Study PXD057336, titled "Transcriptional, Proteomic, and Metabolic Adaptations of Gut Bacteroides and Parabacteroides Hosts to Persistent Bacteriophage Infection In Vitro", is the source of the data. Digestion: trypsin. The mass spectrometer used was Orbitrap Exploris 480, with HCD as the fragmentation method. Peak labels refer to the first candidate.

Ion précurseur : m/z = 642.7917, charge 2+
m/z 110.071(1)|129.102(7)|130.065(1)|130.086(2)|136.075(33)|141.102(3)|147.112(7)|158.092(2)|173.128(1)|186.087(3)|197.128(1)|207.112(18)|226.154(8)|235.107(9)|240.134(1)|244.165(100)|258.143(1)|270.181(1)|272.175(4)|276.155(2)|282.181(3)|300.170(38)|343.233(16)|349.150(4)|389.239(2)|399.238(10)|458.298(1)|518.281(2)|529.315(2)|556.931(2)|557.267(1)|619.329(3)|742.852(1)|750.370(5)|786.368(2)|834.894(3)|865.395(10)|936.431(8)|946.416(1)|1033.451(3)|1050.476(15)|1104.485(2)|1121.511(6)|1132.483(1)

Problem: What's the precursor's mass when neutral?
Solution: 1283.569 Da, where the mass equals 2 times (m/z − 1.00728).

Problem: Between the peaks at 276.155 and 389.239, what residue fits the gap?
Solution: The two peaks differ by 113.084; this matches leucine or isoleucine (L/I), residue mass 113.084.

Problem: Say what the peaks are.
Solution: y1 147.112 | y2 276.155 | y3 389.239 | y4 518.281 | y5 619.329 | y6 750.370 | y7 865.395 | y8 936.431 | y9 1050.476 | y10 1121.511 | b2 235.107 | b3 349.150 | y1-H2O 129.102 | y1-NH3 130.086 | y2-H2O 258.143 | y9-NH3 1033.451 | y10-NH3 1104.485 | a2 207.112 | immonium Y 136.075

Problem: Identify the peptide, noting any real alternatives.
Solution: YANADMTELEK
How sure: 0.99
Alternative assignments: none

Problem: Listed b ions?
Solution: b2 and b3.

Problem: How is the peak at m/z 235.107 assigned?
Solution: The peak at m/z 235.107 belongs to b2, i.e. the first 2 residues (YA), charge 1+.

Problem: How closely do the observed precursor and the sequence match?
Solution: Using the theoretical m/z of 642.7925, one obtains an error of -1.2 ppm.